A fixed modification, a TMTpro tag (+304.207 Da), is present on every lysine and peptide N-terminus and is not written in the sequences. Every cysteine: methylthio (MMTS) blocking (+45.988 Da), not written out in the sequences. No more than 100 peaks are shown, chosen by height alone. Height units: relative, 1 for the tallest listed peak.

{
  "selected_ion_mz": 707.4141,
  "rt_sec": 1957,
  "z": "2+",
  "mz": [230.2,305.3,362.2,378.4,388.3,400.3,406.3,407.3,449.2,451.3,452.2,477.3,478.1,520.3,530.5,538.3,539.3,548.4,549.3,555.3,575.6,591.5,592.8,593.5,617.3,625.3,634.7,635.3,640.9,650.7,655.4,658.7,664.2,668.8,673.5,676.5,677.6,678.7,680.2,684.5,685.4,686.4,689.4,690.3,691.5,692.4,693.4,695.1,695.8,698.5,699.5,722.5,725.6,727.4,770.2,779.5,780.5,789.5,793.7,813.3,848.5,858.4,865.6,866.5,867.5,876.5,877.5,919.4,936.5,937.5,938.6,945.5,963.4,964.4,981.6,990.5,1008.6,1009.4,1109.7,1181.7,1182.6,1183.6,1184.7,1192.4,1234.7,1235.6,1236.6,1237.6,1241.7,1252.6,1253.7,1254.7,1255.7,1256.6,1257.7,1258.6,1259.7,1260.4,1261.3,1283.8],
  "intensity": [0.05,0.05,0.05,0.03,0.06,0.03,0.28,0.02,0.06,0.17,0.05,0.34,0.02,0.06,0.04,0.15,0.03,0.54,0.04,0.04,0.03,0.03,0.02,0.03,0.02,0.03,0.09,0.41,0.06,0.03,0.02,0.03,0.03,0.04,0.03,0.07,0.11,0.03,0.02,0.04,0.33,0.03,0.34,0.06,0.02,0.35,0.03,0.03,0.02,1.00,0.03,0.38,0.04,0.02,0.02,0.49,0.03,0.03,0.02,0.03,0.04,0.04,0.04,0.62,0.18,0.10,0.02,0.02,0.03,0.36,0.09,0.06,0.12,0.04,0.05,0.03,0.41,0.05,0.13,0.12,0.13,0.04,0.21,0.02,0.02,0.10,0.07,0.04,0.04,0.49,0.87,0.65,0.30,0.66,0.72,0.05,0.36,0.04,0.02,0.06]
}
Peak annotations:
451.3  y1 +K
538.3  y2 +S
722.5  y4 +PS
779.5  y5 +G
866.5  y6 +S
937.5  y7 +A
1008.6  y8 +A
406.3  b1 +T
477.3  b2 +A
548.4  b3 +A
635.3  b4 +S
692.4  b5 +G
789.5  b6 +P
876.5  b7 +S
963.4  b8 +S
919.4  y7-H2O
990.5  y8-H2O
617.3  b4-H2O
858.4  b7-H2O
945.5  b8-H2O
378.4  a1
698.5  precursor-H2O^2+
407.3  b1 13C
452.2  y1 13C
539.3  y2 13C
549.3  b3 13C
693.4  b5 13C
780.5  y5 13C
867.5  y6 13C
877.5  b7 13C
938.6  y7 13C
964.4  b8 13C
1009.4  y8 13C
Interpretation: TAASGPSSK
Estimated probability: 0.99
Mods: only the fixed ones | Elemental formula: C48[13C]14H106N12[15N]4O20 | Calculated mass: 1412.8120 Da | Bonds covered: 8 of 8 | Protein's organism: Homo sapiens | Precursor neutral mass: 1412.814 Da | Order taken from the database: none

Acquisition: In terms of species, the sample is from Homo sapiens. Recorded for this sample: strain: neuroblastoma cell line expressing inducible ALK-BirA*; material: cells; extract: streptavidin pull-down of biotinylated proteins. The digesting enzyme was trypsin. Fragment spectra were generated by CID and measured on Orbitrap Fusion Lumos. Fragment masses are of low resolution, good to about 0.5 m/z.